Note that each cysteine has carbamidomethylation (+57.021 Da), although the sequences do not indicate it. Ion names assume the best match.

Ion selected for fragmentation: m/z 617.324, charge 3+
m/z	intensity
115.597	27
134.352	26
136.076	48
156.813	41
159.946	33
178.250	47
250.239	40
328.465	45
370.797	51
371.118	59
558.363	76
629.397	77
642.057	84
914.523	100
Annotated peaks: imm Y at 136.076; y6 at 558.363; y7 at 629.397; y10 at 914.523
Candidate sequences:
- QEIDTVYSGDIAAAVGLK 0.60

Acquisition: Sample species: Staphylococcus aureus. Protease: trypsin. Acquired on Orbitrap Fusion Lumos.